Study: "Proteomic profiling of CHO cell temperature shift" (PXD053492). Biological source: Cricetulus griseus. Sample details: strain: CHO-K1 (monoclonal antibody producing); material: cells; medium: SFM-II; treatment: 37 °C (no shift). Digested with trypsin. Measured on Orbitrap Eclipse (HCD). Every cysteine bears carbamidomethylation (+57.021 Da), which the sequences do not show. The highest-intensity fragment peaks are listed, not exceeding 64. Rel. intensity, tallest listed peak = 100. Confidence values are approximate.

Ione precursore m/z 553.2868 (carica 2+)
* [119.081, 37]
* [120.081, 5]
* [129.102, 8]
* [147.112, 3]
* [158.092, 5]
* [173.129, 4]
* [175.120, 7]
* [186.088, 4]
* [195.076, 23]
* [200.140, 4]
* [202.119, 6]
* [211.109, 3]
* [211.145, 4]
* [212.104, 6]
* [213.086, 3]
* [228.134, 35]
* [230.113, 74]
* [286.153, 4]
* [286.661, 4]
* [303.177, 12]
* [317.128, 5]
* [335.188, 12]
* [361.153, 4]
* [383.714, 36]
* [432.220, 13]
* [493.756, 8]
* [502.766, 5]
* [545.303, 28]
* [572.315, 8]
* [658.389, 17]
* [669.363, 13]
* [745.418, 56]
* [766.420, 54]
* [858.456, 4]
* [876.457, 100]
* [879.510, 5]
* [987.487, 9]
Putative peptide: TQMSILEQR (very high)
Modified residues: none
Molecular formula: C45H80N14O16S
Intensity explained: 58%
Cleavages seen: 8 of 8
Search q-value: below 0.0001
Order taken from the database: none
Marked peaks: 175.120 [y1 +R] | 303.177 [y2 +Q] | 432.220 [y3 +E] | 545.303 [y4 +L] | 658.389 [y5 +I] | 745.418 [y6 +S] | 876.457 [y7 +M] | 502.766 [y8++ +Q] | 230.113 [b2 +TQ] | 361.153 [b3 +M] | 158.092 [y1-NH3] | 286.153 [y2-NH3] | 858.456 [y7-H2O] | 987.487 [y8-NH3] | 493.756 [y8-H2O++] | 212.104 [b2-H2O] | 213.086 [b2-NH3] | 202.119 [a2]